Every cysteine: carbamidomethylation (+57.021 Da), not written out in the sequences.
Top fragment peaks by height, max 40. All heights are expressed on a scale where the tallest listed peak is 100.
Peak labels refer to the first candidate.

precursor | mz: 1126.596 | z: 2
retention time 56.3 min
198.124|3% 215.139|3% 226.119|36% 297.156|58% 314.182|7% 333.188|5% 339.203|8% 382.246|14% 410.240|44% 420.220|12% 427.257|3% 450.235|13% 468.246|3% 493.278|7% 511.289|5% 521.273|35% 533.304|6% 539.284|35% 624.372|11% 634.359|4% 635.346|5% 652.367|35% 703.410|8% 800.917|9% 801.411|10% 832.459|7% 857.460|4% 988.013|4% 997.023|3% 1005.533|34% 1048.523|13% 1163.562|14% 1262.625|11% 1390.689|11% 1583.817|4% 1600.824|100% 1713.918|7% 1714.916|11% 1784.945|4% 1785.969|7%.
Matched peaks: 333.188 (y3 +TGR), 420.220 (y4 +S), 533.304 (y5 +L), 703.410 (y7 +GL), 832.459 (y8 +E), 1048.523 (y10 +SE), 1163.562 (y11 +D), 1262.625 (y12 +V), 1390.689 (y13 +Q), 1600.824 (y15 +PI), 800.917 (y15^2+), 1713.918 (y16 +L), 857.460 (y16^2+), 1784.945 (y17 +A), 1005.533 (y19^2+ +PQ), 468.246 (b4), 539.284 (b5 +A), 652.367 (b6 +L), 1583.817 (y15-17), 997.023 (y19-17^2+), 450.235 (b4-18), 521.273 (b5-18), 634.359 (b6-18), 635.346 (b6-17), 215.139 (a2), 511.289 (a5), 624.372 (a6), 198.124 (int PQ-28), 226.119 (int PQ), 297.156 (int PQA), 339.203 (int LPQ), 410.240 (int LPQA), 1714.916 (y16 M+1)
Putative peptide: Q(+0.98)LPQALPIQVDSEEGLLSTGR (prob. 0.85); or QLPQ(+0.98)ALPIQVDSEEGLLSTGR (prob. 0.15)
Mods: deamidation on Q1
Formula: C97H162N26O35
Taxon: Homo sapiens
Order not fixed by the main ion series: Q1-L2, P3-Q4, P7-I8, S12-E13, G15-L16, T19-R21

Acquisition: The sample was taken from Homo sapiens. Ions fragmented via HCD.